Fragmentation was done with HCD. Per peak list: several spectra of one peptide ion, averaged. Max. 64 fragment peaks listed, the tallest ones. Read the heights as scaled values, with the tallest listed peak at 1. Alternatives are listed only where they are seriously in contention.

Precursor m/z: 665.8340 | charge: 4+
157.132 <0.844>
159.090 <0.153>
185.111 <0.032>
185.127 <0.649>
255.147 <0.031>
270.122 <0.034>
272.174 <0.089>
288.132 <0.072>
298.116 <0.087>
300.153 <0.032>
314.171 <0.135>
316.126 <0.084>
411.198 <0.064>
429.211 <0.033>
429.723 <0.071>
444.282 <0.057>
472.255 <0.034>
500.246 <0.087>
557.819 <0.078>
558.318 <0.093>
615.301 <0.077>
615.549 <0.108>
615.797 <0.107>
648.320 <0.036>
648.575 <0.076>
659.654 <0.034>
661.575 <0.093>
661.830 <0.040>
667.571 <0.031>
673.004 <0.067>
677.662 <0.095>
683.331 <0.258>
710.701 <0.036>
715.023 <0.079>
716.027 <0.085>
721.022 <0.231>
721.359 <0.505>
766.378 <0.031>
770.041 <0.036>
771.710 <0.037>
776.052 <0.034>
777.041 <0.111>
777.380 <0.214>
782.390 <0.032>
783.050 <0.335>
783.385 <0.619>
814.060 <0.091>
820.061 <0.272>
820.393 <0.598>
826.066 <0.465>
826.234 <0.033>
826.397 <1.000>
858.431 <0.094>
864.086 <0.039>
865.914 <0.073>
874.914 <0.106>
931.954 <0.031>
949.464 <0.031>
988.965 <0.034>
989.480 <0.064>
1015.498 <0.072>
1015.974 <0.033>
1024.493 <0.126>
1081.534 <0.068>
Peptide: ALEWLADIW(+15.99)W(+15.99)DDKKHYNPSLK (secure, 98%)
Mods: oxidation on W9 and oxidation on W10; Theoretical neutral mass: 2659.3071 Da; Matched intensity: 72%; Order not shown by the fragments: A1-L2, D7-I8, W9-D12, H15-Y16, P18-K21
What each peak is:
m/z 157.132: a2
m/z 159.090: immonium W
m/z 185.127: b2
m/z 288.132: EW-CO internal
m/z 298.116: EW-H2O internal
m/z 300.153: LAD internal
m/z 314.171: b3
m/z 316.126: EW internal
m/z 411.198: LEW-H2O internal
m/z 429.211: LEW internal
m/z 429.723: y7++
m/z 444.282: y4
m/z 472.255: a4
m/z 500.246: b4
m/z 557.819: y9++
m/z 558.318: y5
m/z 659.654: y15+++
m/z 661.575: prec-NH3++++
m/z 661.830: prec-NH3++++ isotope
m/z 683.331: y16+++
m/z 721.022: y17+++
m/z 721.359: y17+++ isotope
m/z 783.050: y18+++
m/z 783.385: y18+++ isotope
m/z 826.066: y19+++
m/z 826.397: y19+++ isotope
m/z 858.431: y7
m/z 865.914: y13-H2O++
m/z 874.914: y13++
m/z 988.965: y15++
m/z 989.480: y15++ isotope
m/z 1015.498: y16-H2O++
m/z 1015.974: y16-NH3++
m/z 1024.493: y16++